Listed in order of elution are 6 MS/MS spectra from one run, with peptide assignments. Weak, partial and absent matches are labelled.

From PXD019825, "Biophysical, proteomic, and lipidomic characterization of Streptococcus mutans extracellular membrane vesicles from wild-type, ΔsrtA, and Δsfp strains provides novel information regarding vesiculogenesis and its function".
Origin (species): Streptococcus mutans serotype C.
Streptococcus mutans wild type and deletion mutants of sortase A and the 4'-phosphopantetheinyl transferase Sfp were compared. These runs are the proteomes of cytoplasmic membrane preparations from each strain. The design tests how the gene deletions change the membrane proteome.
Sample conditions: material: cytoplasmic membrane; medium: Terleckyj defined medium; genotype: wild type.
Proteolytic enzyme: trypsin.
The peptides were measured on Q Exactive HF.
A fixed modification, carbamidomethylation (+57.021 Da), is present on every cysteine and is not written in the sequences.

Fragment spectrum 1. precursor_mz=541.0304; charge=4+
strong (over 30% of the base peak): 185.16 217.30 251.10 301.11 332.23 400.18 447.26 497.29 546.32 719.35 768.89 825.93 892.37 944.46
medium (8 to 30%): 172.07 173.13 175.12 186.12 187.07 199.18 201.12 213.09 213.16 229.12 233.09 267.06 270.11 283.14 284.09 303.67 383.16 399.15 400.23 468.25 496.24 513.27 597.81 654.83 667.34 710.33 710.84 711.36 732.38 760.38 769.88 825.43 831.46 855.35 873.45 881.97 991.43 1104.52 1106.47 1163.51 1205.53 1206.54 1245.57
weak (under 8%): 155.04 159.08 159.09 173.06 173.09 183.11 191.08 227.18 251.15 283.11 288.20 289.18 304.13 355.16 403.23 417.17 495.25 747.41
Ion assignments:
175.12,y1 +R
288.20,y2 +L
760.38,y6
172.07,b2 +NG
301.11,b3 +E
513.27,b5 +IV
155.04,b2-NH3
283.11,b3-H2O
284.09,b3-NH3
495.25,b5-H2O
496.24,b5-NH3
First choice: NGEIVTVDAIHHLTHSM[Oxidation]LR at M+2
Conf.: 90%
Runners-up: n/a
Molecular formula: C92H151N29O29S | Protein: ABC transporter ATP-binding protein (IGS65_002910, A0AAX1K4M4) | Precursor neutral mass: 2160.092 Da (M+2 peak) | Order not fixed by the main ion series: N1-G2, I4-V5, T6-L13, T14-M17

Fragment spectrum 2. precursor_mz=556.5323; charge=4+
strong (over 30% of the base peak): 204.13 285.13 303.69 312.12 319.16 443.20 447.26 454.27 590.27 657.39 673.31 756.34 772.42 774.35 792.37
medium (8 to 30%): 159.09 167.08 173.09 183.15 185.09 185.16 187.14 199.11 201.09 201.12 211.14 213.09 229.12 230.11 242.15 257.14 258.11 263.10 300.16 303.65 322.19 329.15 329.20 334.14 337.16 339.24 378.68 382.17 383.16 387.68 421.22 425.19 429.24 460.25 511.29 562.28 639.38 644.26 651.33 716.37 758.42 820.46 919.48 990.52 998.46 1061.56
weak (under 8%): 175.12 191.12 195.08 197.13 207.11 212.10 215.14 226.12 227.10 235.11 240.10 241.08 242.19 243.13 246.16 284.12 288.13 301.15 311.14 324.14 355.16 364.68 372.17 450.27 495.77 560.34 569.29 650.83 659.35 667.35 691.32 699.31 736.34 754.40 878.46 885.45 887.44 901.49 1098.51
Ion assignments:
204.13,y2 +GK
319.16,y3 +N[Deamidated]
447.26,y4 +K
560.34,y5 +I
657.39,y6 +P
329.20,y6 2+
772.42,y7 +D
919.48,y8 +F
460.25,y8 2+
990.52,y9 +A
495.77,y9 2+
1061.56,y10 +A
716.37,y13 2+ +IQE
285.13,b2 +HF
372.17,b3 +S
443.20,b4 +A
590.27,b5 +F
691.32,b6 +T
792.37,b7 +T
429.24,y4-H2O
754.40,y7-H2O
650.83,y12-H2O 2+
425.19,b4-H2O
673.31,b6-H2O
337.16,b6-H2O 2+
774.35,b7-H2O
387.68,b7-H2O 2+
887.44,b8-H2O
257.14,a2
562.28,a5
173.09,int(EA-CO)
183.15,int(PI-CO)
185.09,int(DP-CO)
187.14,int(TI-CO)
197.13,int(TI-H2O)
201.09,int(EA)
207.11,int(FS-CO)
211.14,int(PI)
213.09,int(DP)
215.14,int(TI)
230.11,int(QE-CO)
235.11,int(FS)
240.10,int(QE-H2O)
242.15,int(IQ)
258.11,int(QE)
263.10,int(FD)
334.14,int(AFD)
339.24,int(PIK)
454.27,int(DPIK)
First choice: HFSAFTTIQEAAFDPIKN[Deamidated]GK
Conf.: 99%
Runners-up: n/a
Molecular formula: C102H151N25O31 | Protein: DEAD/DEAH box helicase (IGS65_001650, A0AAX1K342) | Precursor neutral mass: 2222.100 Da | Order not fixed by the main ion series: H1-F2, I8-E10, G19-K20

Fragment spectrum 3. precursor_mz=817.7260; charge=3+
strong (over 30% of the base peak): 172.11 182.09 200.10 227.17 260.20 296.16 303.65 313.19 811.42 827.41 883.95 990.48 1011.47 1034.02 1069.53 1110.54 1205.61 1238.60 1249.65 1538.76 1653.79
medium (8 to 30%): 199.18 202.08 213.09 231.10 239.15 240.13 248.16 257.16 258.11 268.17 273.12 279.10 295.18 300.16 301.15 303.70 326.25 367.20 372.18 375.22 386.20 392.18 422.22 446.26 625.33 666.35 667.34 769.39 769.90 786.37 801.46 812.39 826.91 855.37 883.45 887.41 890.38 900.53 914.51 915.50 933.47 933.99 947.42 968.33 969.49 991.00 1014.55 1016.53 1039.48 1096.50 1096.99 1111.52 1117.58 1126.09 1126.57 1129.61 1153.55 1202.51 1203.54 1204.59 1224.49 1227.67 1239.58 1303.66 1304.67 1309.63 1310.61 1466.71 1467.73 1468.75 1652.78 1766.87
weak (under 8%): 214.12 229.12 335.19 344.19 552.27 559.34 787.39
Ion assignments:
260.20,y2 +IK
375.22,y3 +D
446.26,y4 +A
559.34,y5 +L
801.46,y7 +EL
900.53,y8 +V
1249.65,y11 +PTE[Cation:Na]
625.33,y11 2+
257.16,b2 +KQ
386.20,b3 +E
786.37,b7
887.41,b8 +T
1202.51,b11 +EAD
890.38,b16 2+
1096.50,b20 2+
239.15,b2-H2O
240.13,b2-NH3
First choice: KQEEEAATEADPTEVELLADIK + a sodium ion in place of a proton (+21.982 Da) (site open)
Conf.: 90%
Runners-up: n/a
Protein: Large-conductance mechanosensitive channel (mscL, A0AAX1K4D4) | Precursor neutral mass: 2450.156 Da

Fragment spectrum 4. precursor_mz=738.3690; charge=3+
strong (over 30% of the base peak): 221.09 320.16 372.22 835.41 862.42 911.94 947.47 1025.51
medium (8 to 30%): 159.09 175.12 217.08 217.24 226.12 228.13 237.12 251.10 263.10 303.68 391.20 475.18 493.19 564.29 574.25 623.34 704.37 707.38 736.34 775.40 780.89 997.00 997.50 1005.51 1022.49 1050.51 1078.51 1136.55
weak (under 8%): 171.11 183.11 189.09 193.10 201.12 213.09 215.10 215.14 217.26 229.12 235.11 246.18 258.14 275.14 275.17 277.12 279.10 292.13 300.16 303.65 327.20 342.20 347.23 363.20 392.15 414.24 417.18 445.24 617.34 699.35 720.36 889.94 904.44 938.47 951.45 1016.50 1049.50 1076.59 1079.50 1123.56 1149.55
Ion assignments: nothing assigned
First choice: not identified
Precursor neutral mass: 2212.085 Da

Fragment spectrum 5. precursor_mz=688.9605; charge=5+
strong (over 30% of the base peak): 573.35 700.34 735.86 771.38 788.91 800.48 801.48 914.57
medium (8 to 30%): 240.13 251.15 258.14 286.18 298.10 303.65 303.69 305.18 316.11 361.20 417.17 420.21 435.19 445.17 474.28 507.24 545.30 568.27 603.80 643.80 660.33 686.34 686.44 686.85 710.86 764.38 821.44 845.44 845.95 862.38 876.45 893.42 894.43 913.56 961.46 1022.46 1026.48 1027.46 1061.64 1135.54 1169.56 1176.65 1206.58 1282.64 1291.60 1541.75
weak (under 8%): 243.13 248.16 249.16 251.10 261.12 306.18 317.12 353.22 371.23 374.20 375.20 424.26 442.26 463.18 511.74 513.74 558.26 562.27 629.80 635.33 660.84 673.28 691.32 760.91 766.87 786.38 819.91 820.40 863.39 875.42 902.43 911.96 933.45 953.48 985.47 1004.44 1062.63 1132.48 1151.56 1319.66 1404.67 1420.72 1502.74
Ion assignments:
248.16,y2 +TK
305.18,y3 +G
420.21,y4 +N[Deamidated]
507.24,y5 +S
635.33,y6 +K
764.38,y7 +E
893.42,y8 +E
1022.46,y9 +E
511.74,y9 2+
1135.54,y10 +L
568.27,y10 2+
1206.58,y11 +A
603.80,y11 2+
1319.66,y12 +L
660.33,y12 2+
1420.72,y13 +T
710.86,y13 2+
788.91,y15 2+ +GV
845.44,y16 2+ +L
251.15,b2 +HL
1026.48,b8
513.74,b8 2+
562.27,b9 2+ +P
643.80,b10 2+ +Y
700.34,b11 2+ +I
735.86,b12 2+ +A
1541.75,b13 +A
771.38,b13 2+
819.91,b14 2+ +P
876.45,b15 2+ +I
875.42,y8-H2O
1004.44,y9-H2O
1502.74,y14-NH3
240.13,int(AAP)
243.13,int(LE)
258.14,int(EK)
261.12,int(PY)
286.18,int(TLA)
353.22,int(IAAP)
371.23,int(LGVT)
845.95,y16 2+ M+1
First choice: HLEFFNTHPYIAAPILGVTLALEEEKSN[Deamidated]GTK
Conf.: 99%
Runners-up: n/a
Molecular formula: C158H242N38O48 | Protein: PTS mannose/fructose/sorbose transporter family subunit IID (IGS65_009085, A0AAX1K2R3) | Precursor neutral mass: 3439.766 Da | Order not fixed by the main ion series: H1-L2, E3-H8, G17-V18, T30-K31

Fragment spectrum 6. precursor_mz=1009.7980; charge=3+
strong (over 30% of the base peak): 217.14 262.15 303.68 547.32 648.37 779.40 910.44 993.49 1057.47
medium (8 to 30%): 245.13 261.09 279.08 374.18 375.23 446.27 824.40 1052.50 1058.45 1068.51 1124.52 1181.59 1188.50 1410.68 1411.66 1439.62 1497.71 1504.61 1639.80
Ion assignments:
262.15,y2 +SR
375.23,y3 +L
446.27,y4 +A
547.32,y5 +T
648.37,y6 +T
779.40,y7 +M
910.44,y8 +M
1057.47,y9 +M[Oxidation]
245.13,b2 +IM
374.18,b3 +E
1068.51,b9
1181.59,b10 +I
1410.68,b12 +DN
993.49,y9-CH4SO
1124.52,y10-CH4SO
1439.62,y13-CH4SO
217.14,a2
261.09,int(ME)
First choice: IMEAEIIHMIDNIDAEMM[Oxidation]MMTTALSR at M+1
Conf.: 70%
Runners-up: IMEAEIIHMIDN[Deamidated]IDAEMM[Oxidation]MMTTALSR (prob. 15%); IMEAEIIHMIDNIDAEM[Oxidation]MMMTTALSR at M+1 (prob. 5%)
Protein: 3'-5' exoribonuclease YhaM family protein (IGS65_006085, A0AAX1K0H1) | Precursor neutral mass: 3026.372 Da (M+1 peak)